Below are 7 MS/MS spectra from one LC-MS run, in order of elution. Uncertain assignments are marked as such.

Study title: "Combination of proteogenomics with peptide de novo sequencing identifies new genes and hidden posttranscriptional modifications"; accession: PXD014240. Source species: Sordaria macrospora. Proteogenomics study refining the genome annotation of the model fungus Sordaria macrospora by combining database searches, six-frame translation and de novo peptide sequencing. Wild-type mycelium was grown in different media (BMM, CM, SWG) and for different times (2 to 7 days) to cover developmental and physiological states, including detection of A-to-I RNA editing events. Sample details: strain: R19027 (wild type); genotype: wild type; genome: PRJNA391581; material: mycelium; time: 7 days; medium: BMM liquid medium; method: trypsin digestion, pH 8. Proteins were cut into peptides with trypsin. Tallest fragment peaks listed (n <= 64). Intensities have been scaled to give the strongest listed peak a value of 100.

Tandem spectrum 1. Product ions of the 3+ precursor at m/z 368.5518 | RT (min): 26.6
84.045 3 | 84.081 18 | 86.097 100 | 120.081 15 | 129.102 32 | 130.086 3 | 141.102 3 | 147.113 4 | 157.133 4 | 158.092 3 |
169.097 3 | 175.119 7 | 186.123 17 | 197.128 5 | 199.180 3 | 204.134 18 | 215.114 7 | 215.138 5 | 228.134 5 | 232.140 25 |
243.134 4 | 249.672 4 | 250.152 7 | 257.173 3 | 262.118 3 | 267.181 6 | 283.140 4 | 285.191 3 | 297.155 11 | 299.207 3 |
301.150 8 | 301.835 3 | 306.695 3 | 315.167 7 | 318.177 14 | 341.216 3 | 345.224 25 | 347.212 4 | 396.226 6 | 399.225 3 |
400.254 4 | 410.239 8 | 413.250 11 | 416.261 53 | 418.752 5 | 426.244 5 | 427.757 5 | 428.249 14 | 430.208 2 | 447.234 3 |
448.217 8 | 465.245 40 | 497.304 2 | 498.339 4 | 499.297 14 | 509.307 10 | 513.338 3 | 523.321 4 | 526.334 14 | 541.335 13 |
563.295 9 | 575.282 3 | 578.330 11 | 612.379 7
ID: unknown

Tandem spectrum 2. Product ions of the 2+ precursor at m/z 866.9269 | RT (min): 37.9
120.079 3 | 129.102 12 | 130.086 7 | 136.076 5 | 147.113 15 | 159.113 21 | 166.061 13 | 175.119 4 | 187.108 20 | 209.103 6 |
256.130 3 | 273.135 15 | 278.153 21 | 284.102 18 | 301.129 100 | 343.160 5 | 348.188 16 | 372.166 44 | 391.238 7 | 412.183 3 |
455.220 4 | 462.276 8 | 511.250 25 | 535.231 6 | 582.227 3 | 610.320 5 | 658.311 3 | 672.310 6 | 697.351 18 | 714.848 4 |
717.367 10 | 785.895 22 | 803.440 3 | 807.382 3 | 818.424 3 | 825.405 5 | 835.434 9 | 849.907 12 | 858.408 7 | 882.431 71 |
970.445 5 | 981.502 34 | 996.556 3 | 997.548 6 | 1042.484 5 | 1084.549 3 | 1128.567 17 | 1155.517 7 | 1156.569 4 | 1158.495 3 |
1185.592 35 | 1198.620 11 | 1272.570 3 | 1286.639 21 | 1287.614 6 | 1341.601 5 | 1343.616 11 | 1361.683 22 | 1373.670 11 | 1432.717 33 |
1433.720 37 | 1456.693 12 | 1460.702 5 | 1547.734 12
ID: YHAYSDKEYLALMK selected as M+1 (high, 99%)
Modified residues: none
Identified fragments: y1-H2O (129.10); y1-NH3 (130.09); imm. Y (136.08); y1 (147.11); a2 (273.14); y2 (278.15); b2 (301.13); b3 (372.17); y3 (391.24); y4 (462.28); b4 (535.23); b11 (1341.60)

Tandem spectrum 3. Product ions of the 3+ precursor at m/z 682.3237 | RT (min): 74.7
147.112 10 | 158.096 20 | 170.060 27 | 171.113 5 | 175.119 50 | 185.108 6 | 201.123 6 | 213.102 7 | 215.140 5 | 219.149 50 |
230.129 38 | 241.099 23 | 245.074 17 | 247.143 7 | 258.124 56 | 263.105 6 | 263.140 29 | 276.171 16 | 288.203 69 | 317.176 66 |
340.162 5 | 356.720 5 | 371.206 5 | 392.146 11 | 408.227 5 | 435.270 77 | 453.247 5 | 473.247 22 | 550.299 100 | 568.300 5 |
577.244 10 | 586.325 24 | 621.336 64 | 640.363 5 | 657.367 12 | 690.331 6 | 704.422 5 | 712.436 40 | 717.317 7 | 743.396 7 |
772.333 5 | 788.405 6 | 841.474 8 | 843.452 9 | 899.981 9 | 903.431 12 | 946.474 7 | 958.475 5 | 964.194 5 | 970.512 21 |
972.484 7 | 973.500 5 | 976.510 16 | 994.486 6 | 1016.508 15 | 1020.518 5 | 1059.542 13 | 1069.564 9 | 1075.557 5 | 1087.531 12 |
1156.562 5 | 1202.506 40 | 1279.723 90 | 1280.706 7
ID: WAITNTRPAFDC[+47.9847]ADFLR (fairly high, 90%)
Modified residues: trioxidation on C12
Identified fragments: y1 (175.12); IT internal (215.14); a2 (230.13); b2 (258.12); FD internal (263.11); y2 (288.20); b3 (371.21); y3 (435.27); TNTR internal (473.25); y4 (550.30); y5 (621.34); y6 (772.33); b7 (843.45); y10 (1202.51)

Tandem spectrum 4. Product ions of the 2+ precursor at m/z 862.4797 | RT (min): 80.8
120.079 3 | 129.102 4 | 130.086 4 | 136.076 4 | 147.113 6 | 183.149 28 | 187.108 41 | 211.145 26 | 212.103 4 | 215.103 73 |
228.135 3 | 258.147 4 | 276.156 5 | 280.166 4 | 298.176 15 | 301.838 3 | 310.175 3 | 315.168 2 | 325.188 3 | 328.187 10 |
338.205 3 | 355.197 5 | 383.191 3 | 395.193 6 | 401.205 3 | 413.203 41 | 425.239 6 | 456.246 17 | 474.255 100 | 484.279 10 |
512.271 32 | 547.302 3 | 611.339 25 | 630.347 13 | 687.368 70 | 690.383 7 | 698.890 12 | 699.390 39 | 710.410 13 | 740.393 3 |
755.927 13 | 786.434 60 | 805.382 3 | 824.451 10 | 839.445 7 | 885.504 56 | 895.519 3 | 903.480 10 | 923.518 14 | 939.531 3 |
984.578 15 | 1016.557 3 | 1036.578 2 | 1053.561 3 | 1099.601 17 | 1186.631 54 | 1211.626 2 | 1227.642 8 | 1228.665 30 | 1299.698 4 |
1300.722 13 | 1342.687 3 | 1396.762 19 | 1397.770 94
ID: DVLPLSDVVVGGVPTEK (medium, 75%)
Identified fragments: y1-H2O (129.10); y1-NH3 (130.09); y1 (147.11); LP-CO internal (183.15); a2 (187.11); LP internal (211.15); b2 (215.10); y2-H2O (258.15); y2 (276.16); PLS-H2O internal (280.17); PLS internal (298.18); b3-H2O (310.18); b3 (328.19); GVPT internal (355.20); SDVV internal (401.21); PLSD internal (413.20); b4 (425.24); y4-H2O (456.25); y4 (474.26); y10-NH3++ (484.28); PLSDV internal (512.27); PLSDVV internal (611.34); y6 (630.35); y7 (687.37); y14++ (698.89); y8 (786.43); b8 (839.45); y9 (885.50); y10 (984.58); y11 (1099.60); y12 (1186.63); y14 (1396.76)

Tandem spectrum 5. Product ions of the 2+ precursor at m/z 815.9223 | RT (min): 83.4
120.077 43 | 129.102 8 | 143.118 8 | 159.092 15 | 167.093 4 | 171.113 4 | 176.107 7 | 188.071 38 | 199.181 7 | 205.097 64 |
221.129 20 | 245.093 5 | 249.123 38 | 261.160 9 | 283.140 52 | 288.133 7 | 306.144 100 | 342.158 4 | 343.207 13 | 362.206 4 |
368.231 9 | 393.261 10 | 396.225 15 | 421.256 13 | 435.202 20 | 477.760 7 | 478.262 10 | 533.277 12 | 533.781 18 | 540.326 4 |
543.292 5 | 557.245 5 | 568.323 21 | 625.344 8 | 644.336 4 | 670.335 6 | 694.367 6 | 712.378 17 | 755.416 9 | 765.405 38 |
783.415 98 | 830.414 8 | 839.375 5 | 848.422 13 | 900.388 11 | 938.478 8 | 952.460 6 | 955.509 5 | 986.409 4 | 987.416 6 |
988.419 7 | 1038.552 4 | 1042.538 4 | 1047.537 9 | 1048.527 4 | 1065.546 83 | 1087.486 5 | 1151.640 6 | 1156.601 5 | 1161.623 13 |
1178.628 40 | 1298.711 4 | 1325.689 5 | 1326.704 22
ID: LLGHFGSAPGQIFTW (high, 99%)
Modified residues: none
Identified fragments: LG-CO internal (143.12); imm. W (159.09); LG internal (171.11); a2 (199.18); y1 (205.10); FT-CO internal (221.13); FT internal (249.12); IF internal (261.16); PGQ internal (283.14); y2-H2O (288.13); y2 (306.14); GHF internal (342.16); IFT internal (362.21); a4 (393.26); PGQI internal (396.23); b4 (421.26); y3-H2O (435.20); b11++ (533.28); a5 (540.33); PGQIF internal (543.29); b5 (568.32); b6 (625.34); PGQIFT internal (644.34); b7 (712.38); a8 (755.42); b8-H2O (765.41); b8 (783.42); y7-H2O (830.41); y7 (848.42); b11-H2O (1047.54); b11-NH3 (1048.53); b11 (1065.55); b12 (1178.63); b13 (1325.69)

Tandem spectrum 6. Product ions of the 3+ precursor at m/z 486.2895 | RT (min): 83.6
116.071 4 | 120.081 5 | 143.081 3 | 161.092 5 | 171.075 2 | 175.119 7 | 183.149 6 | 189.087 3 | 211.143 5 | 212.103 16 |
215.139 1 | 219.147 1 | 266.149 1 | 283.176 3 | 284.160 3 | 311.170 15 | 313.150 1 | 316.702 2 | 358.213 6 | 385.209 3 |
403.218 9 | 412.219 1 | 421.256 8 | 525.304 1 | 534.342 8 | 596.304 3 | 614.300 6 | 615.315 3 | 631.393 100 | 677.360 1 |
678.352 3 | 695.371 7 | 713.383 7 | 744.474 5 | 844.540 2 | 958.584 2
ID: STLTPNVLPLFVR (high, 99%)
Modified residues: none
Identified fragments: imm. F (120.08); a2 (161.09); b2-H2O (171.08); y1 (175.12); LP-CO internal (183.15); b2 (189.09); LP internal (211.14); PN internal (212.10); TL internal (215.14); b3-H2O (284.16); PNV internal (311.17); TPN internal (313.15); PLF internal (358.21); b4-H2O (385.21); b4 (403.22); TPNV internal (412.22); y3 (421.26); y4 (534.34); b6-H2O (596.30); y5 (631.39); b7-H2O (695.37); b7 (713.38); y6 (744.47)

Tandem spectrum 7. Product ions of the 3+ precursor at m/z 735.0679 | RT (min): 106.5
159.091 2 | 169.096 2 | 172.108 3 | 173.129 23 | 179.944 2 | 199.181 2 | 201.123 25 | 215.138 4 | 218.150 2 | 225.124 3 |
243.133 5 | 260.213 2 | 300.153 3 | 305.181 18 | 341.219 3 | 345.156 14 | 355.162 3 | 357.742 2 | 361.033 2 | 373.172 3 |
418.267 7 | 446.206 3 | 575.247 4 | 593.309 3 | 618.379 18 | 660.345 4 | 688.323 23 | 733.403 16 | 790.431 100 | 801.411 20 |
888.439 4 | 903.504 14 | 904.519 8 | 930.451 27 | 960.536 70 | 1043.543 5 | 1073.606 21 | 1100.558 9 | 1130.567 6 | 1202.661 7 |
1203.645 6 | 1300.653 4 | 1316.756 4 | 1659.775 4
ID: VTPGW[+3.9949]TELIELGIGDSLLSAK (medium, 80%)
Identified fragments: imm. W (159.09); a2 (173.13); b2 (201.12); EL-CO internal (215.14); y2 (218.15); EL-H2O internal (225.12); EL internal (243.13); ELG internal (300.15); y3 (305.18); LGIG internal (341.22); PGW[+3.9949] internal (345.16); IGDS internal (373.17); y4 (418.27); PGW[+3.9949]TE internal (575.25); y6 (618.38); PGW[+3.9949]TEL internal (688.32); y7 (733.40); y8 (790.43); b8 (888.44); y9 (903.50); y10 (960.54); y20-H2O++ (1043.54); y11 (1073.61); b10 (1130.57); y12 (1202.66); b12 (1300.65)